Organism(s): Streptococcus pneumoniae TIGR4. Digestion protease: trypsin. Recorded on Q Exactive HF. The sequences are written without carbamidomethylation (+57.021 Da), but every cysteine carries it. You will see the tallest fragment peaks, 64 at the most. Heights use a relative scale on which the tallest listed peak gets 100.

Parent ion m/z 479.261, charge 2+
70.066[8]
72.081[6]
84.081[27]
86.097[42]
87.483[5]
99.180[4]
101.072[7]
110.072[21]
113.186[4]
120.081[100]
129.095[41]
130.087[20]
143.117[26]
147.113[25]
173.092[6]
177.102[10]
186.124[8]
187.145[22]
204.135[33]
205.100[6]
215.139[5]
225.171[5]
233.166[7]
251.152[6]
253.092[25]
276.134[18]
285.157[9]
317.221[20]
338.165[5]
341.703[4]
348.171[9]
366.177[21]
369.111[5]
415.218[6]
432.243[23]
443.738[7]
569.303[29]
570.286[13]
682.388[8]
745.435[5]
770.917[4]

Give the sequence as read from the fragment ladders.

With a charge of 2+, the precursor at m/z 479.261 amounts to 956.507 Da as a neutral molecule.

y series read C-terminus first; origin at water plus a proton (19.018):
y1 147.113: +128.095 = K
y2 204.135: +57.022 = G
y3 317.221: +113.086 = L/I
y4 432.243: +115.022 = D
y5 569.303: +137.060 = H
y6 682.388: +113.085 = L/I
Final y -> MH+: 275.13 = possibly F + Q, or K + M(+15.99)

These steps get as far as <275.13>LHDLGK, leaving the gaps open. Each L may be isoleucine.

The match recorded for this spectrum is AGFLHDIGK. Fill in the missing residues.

AGF weighs 275.127, for the gap of 275.13.
Its calculated mass is 956.508 Da, and the precursor gives 956.507.

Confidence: confident, 99%
Matched peaks:
84.081 → imm K-NH3
86.097 → imm L/I
101.072 → a2
110.072 → imm H
120.081 → imm F
130.087 → y1-NH3
147.113 → y1
186.124 → y2-H2O
204.135 → y2
251.152 → internal LH
253.092 → internal HD
276.134 → b3
285.157 → y5++
317.221 → y3
341.703 → y6++
366.177 → internal LHD
415.218 → y4-NH3
432.243 → y4
443.738 → y8++
569.303 → y5
682.388 → y6